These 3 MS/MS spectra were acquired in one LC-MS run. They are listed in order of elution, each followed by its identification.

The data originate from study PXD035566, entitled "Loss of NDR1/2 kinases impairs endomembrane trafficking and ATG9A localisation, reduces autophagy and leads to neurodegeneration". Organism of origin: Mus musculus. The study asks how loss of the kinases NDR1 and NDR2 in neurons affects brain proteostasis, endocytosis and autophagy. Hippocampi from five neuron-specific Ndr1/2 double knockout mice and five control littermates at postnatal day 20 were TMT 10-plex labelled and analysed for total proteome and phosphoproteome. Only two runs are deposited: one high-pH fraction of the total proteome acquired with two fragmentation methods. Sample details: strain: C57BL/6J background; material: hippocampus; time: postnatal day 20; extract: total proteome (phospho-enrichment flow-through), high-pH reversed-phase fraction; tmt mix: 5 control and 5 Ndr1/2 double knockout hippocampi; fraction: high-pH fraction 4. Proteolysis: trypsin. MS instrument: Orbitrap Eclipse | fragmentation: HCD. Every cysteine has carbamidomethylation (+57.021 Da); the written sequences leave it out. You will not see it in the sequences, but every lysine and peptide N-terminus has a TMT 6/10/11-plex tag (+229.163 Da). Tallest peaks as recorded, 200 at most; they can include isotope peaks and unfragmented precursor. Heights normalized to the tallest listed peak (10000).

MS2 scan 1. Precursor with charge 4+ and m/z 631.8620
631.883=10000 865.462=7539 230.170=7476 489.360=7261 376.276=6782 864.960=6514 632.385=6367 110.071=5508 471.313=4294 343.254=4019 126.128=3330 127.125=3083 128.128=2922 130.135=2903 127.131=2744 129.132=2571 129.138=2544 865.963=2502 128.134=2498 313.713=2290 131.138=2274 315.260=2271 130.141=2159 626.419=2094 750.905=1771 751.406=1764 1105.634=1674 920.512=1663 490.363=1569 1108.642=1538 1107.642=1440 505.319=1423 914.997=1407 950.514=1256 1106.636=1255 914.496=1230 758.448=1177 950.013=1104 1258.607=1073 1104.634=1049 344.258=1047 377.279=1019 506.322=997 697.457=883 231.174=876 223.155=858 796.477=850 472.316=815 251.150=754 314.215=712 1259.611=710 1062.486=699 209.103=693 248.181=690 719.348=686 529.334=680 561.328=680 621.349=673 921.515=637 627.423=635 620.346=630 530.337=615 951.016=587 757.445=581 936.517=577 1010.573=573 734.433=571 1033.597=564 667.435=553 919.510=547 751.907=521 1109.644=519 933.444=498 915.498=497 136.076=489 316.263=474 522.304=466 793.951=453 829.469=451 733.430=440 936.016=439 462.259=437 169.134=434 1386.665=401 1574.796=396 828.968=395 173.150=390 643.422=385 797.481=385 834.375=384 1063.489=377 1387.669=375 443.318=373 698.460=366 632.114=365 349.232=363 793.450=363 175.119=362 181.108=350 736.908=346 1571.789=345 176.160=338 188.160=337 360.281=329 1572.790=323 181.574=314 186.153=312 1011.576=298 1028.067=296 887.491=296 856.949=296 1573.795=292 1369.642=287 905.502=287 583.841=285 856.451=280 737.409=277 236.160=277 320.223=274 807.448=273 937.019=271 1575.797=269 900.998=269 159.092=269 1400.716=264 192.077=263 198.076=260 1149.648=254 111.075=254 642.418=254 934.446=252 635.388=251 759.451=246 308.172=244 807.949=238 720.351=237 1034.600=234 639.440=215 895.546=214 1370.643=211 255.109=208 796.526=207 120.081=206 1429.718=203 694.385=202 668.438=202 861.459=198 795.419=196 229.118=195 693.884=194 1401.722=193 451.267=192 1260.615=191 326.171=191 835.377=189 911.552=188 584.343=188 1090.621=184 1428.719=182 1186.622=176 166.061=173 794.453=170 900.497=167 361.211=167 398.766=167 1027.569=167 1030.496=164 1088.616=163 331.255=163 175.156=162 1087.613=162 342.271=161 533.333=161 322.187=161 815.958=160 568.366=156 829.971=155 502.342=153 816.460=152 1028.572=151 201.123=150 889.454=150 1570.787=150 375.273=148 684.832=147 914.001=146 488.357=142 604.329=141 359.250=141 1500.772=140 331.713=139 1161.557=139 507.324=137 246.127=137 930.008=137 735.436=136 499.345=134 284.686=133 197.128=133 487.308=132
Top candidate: IQPVEVDRYGNIDVAHLK - 0.99
Formula: C108[13C]8H188N28[15N]2O32; Theoretical neutral mass: 2523.4215 Da; Cleavages seen: 16 of 17; Organism: Mus musculus
Peak identities:
- y1, 376.276
- y2, 489.360
- y3, 626.419
- y3^2+, 313.713
- y4, 697.457
- y4^2+, 349.232
- y5, 796.526
- y5^2+, 398.766
- y6, 911.552
- y16^2+, 1027.569
- b1, 343.254
- b2, 471.313
- b3, 568.366
- b4, 667.435
- b5, 796.477
- b6, 895.546
- b7, 1010.573
- b8^2+, 583.841
- b10^2+, 693.884
- b11^2+, 750.905
- b12^2+, 807.448
- b13^2+, 864.960
- b14^2+, 914.496
- b15^2+, 950.013
- y1-17, 359.250
- y8-17^2+, 561.328
- b8-17, 1149.648
- b13-17^2+, 856.451
- a1, 315.260
- a2, 443.318
- a4, 639.440
- internal-PV-28, 169.134
- internal-AH-28, 181.108
- internal-PV, 197.128
- internal-VE-28, 201.123
- internal-AH, 209.103
- internal-HL-28, 223.155
- internal-VE, 229.118
- internal-HL, 251.150
- internal-VAH, 308.172
- internal-AHL, 322.187
- internal-PVE, 326.171
- immonium H, 110.071
- immonium Y, 136.076
- cleaved tag, 230.170
- tag reporter, 126.128
- tag reporter, 127.125
- tag reporter, 127.131
- tag reporter, 128.128
- tag reporter, 128.134
- tag reporter, 129.132
- tag reporter, 129.138
- tag reporter, 130.135
- tag reporter, 130.141
- tag reporter, 131.138
- immonium H isotope, 111.075
- cleaved tag isotope, 231.174
- y3^2+ isotope, 314.215
- a1 isotope, 316.263
- b1 isotope, 344.258
- y1 isotope, 377.279
- b2 isotope, 472.316
- y2 isotope, 490.363
- b8^2+ isotope, 584.343
- y3 isotope, 627.423
- b4 isotope, 668.438
- b10^2+ isotope, 694.385
- y4 isotope, 698.460
- b11^2+ isotope, 751.406
- b11^2+ 2nd isotope, 751.907
- b5 isotope, 797.481
- b12^2+ isotope, 807.949
- b13-17^2+ isotope, 856.949
- b13^2+ isotope, 865.462
- b13^2+ 2nd isotope, 865.963
- b14^2+ isotope, 914.997
- b14^2+ 2nd isotope, 915.498
- b15^2+ isotope, 950.514
- b15^2+ 2nd isotope, 951.016
- b7 isotope, 1011.576
- y16^2+ isotope, 1028.067
- y16^2+ 2nd isotope, 1028.572

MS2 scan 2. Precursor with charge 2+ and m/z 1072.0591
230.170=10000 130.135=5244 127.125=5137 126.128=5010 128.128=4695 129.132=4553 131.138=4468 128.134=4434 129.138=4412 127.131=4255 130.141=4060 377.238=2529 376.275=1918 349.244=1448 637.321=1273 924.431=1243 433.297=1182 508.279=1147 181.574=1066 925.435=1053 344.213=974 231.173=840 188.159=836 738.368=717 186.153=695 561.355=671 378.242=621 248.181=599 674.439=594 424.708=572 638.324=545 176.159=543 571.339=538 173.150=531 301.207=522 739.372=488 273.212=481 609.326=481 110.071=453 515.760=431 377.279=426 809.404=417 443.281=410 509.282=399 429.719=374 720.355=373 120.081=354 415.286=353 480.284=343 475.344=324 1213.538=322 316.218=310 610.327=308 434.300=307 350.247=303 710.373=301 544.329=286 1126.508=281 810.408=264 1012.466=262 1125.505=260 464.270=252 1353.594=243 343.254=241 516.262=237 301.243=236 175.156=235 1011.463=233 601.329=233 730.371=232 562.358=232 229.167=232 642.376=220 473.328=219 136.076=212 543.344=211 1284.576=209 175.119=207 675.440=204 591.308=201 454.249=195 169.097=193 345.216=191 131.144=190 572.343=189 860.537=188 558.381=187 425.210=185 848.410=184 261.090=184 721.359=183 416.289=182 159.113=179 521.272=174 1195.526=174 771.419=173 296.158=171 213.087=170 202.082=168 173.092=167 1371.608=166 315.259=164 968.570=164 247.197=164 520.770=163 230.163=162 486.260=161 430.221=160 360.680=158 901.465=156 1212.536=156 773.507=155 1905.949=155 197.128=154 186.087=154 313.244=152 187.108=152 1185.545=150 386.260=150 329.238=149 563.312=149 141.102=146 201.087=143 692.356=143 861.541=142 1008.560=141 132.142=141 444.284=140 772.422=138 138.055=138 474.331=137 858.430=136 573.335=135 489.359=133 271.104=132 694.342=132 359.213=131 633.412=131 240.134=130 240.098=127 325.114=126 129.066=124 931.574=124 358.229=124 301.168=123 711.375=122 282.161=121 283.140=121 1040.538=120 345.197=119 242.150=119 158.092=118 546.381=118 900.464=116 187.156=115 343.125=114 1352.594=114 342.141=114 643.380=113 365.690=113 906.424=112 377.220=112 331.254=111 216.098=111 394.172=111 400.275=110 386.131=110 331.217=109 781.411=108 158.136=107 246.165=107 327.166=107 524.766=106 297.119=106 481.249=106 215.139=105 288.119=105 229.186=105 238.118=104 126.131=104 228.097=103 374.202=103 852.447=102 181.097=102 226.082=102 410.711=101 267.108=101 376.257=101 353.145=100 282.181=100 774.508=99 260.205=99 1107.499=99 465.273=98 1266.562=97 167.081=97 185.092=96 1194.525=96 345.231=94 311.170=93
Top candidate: FMETADSNSASVLQGK - 0.99
Formula: C86[13C]8H153N21[15N]2O31S; Theoretical neutral mass: 2142.1033 Da; Cleavages seen: 15 of 15; Organism: Mus musculus
Peak identities:
- y1, 376.275
- y2, 433.297
- y3, 561.355
- y4, 674.439
- y5, 773.507
- y6, 860.537
- y7, 931.574
- b1, 377.238
- b2, 508.279
- b3, 637.321
- b4, 738.368
- b5, 809.404
- b6, 924.431
- b7, 1011.463
- b8, 1125.505
- b9, 1212.536
- y2-18, 415.286
- y3-18, 543.344
- y3-17, 544.329
- b4-18, 720.355
- b6-18, 906.424
- b8-18, 1107.499
- b9-18, 1194.525
- b11-18, 1352.594
- a1, 349.244
- a2, 480.284
- a3, 609.326
- a4, 710.373
- a5, 781.411
- internal-TAD, 288.119
- immonium F, 120.081
- cleaved tag, 230.170
- tag reporter, 126.128
- tag reporter, 126.131
- tag reporter, 127.125
- tag reporter, 127.131
- tag reporter, 128.128
- tag reporter, 128.134
- tag reporter, 129.132
- tag reporter, 129.138
- tag reporter, 130.135
- tag reporter, 130.141
- tag reporter, 131.138
- tag reporter, 131.144
- tag reporter isotope, 132.142
- cleaved tag isotope, 231.173
- a1 isotope, 350.247
- y1 isotope, 377.279
- b1 isotope, 378.242
- y2-18 isotope, 416.289
- y2 isotope, 434.300
- b2 isotope, 509.282
- y3 isotope, 562.358
- a3 isotope, 610.327
- b3 isotope, 638.324
- y4 isotope, 675.440
- a4 isotope, 711.375
- b4-18 isotope, 721.359
- b4 isotope, 739.372
- y5 isotope, 774.508
- b5 isotope, 810.408
- y6 isotope, 861.541
- b6 isotope, 925.435
- b7 isotope, 1012.466
- b8 isotope, 1126.508

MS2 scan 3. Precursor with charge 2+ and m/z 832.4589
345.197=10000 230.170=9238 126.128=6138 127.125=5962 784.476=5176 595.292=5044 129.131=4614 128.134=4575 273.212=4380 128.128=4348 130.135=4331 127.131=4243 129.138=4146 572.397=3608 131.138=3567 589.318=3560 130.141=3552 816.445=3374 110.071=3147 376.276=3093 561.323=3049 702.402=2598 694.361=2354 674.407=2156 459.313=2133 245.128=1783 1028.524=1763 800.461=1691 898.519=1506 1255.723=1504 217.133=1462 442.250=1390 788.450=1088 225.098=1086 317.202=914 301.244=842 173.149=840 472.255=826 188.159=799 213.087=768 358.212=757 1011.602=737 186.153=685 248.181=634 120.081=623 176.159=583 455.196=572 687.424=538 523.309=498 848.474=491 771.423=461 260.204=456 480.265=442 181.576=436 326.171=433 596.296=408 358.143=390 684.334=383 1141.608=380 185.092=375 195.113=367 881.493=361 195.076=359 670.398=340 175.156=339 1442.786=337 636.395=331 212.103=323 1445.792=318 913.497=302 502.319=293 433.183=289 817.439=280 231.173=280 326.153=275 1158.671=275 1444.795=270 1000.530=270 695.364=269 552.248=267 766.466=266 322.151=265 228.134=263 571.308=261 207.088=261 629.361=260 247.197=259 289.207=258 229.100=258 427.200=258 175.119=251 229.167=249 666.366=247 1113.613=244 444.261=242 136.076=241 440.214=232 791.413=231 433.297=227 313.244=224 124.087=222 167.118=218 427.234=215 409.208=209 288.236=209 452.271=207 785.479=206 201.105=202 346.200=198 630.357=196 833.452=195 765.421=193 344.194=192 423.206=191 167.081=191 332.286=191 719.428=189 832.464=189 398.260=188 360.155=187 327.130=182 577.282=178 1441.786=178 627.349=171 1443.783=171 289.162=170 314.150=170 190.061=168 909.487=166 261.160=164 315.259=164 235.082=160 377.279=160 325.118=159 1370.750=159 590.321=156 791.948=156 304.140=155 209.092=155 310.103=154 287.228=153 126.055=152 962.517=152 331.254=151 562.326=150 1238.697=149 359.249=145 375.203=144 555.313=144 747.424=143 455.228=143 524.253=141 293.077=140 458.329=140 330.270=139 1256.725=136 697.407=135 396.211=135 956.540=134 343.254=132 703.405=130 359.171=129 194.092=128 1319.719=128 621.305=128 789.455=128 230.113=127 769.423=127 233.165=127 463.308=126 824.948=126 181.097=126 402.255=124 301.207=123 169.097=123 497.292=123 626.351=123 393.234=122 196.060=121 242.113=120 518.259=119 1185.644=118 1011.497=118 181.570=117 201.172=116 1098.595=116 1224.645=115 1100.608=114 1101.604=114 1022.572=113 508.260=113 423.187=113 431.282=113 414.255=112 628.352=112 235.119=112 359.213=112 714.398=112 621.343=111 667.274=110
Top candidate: DPFLNPDLM(ox)K - 0.99
Formula: C70[13C]8H124N14[15N]2O21S; Theoretical neutral mass: 1662.9057 Da; Cleavages seen: 9 of 9; Organism: Mus musculus
Peak identities:
- y1, 376.276
- y2, 523.309
- y3, 636.395
- y5, 848.474
- y6, 962.517
- y9, 1319.719
- b1, 345.197
- b2, 442.250
- b3, 589.318
- b4, 702.402
- b5, 816.445
- b6, 913.497
- b7, 1028.524
- b8, 1141.608
- y1-17, 359.249
- y2-64, 459.313
- y3-64, 572.397
- y4-64, 687.424
- y5-64, 784.476
- y6-64, 898.519
- y7-64, 1011.602
- y8-64, 1158.671
- y9-64, 1255.723
- b3-18, 571.308
- b7-17, 1011.497
- b9-64, 1224.645
- a1, 317.202
- a2, 414.255
- a3, 561.323
- a4, 674.407
- a5, 788.450
- a7, 1000.530
- a8, 1113.613
- prec-64^2+, 800.461
- prec^2+, 832.464
- internal-PDL, 326.171
- internal-NPD, 327.130
- internal-PFL, 358.212
- internal-FLN, 375.203
- internal-LNPD, 440.214
- internal-PFLN, 472.255
- internal-PFLNPD, 684.334
- immonium F, 120.081
- cleaved tag, 230.170
- tag reporter, 126.128
- tag reporter, 127.125
- tag reporter, 127.131
- tag reporter, 128.128
- tag reporter, 128.134
- tag reporter, 129.131
- tag reporter, 129.138
- tag reporter, 130.135
- tag reporter, 130.141
- tag reporter, 131.138
- cleaved tag isotope, 231.173
- b1 isotope, 346.200
- internal-PFL isotope, 359.213
- y1 isotope, 377.279
- a3 isotope, 562.326
- b3 isotope, 590.321
- b4 isotope, 703.405
- y5-64 isotope, 785.479
- a5 isotope, 789.455
- y9-64 isotope, 1256.725